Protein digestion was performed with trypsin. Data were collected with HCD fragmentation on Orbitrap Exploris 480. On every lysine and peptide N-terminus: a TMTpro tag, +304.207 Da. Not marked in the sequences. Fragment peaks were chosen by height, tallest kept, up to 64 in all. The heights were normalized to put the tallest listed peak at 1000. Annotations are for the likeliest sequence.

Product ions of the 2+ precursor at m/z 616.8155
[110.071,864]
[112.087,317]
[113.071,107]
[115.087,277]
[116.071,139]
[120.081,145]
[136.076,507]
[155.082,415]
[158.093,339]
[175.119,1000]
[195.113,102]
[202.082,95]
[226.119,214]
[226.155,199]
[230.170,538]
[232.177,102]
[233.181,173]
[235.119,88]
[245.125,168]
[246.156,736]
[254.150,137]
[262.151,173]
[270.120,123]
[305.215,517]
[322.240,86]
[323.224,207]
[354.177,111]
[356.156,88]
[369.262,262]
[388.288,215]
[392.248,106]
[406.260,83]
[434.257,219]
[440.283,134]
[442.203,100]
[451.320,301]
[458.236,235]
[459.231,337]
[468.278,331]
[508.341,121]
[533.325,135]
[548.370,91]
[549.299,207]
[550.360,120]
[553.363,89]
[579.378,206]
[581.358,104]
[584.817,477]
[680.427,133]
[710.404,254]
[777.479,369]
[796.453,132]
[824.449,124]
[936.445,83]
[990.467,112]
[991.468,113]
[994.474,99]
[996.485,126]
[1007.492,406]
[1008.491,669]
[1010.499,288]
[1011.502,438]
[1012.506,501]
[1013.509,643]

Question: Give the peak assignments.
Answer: 175.119: y1 +R; 262.151: y2 +S; 468.278: b1 +Y; 581.358: b2 +I; 710.404: b3 +E; 824.449: b4 +N; 158.093: y1-NH3; 245.125: y2-NH3; 459.231: y4-CH4SO; 440.283: a1; 553.363: a2; 796.453: a4; 584.817: parent-CH4SO++; 112.087: Imm-R-NH3; 136.076: Imm-Y; 305.215: whole tag

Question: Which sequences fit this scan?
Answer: YIENM(ox)SR (confidence 0.99)

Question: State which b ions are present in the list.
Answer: b1, b2, b3 and b4.